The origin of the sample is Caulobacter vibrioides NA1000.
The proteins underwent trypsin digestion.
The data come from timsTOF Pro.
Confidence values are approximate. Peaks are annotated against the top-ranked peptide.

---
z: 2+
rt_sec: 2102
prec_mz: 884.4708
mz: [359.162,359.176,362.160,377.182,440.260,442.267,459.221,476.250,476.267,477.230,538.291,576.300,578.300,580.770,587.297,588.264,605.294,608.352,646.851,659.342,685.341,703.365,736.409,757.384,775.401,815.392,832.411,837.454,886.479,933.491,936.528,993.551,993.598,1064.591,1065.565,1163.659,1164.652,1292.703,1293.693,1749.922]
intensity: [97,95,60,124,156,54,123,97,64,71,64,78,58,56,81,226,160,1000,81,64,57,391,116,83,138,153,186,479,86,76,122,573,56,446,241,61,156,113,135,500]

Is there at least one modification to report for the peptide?
No, none to report.

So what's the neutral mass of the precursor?
The calculation (m/z − 1.00728) × 2 returns 1766.927 Da.

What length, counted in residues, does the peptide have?
Residues: 17.

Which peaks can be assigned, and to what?
y6 608.352
y10 993.551
y8 837.454
y11 1064.591
b5-NH3 588.264
b8 832.411
b5 605.294
y4 440.260
b8-NH3 815.392
b7 775.401
b3 377.182
b4-NH3 459.221
y9 936.528
y7 736.409
y13 1292.703
b4 476.250
b3-H2O 359.176
b7-H2O 757.384
y13^2+ 646.851
y12 1163.659

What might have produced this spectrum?
QTFVEVAGVTQPAPAPR
Conf.: 99%
Other contenders: n/a

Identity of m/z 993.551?
m/z 993.551 corresponds to y10, i.e. the last 10 residues (GVTQPAPAPR), charge 1+.

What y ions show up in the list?
y4, y6, y7, y8, y9, y10, y11, y12 and y13.

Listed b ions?
b3, b4, b5, b7 and b8.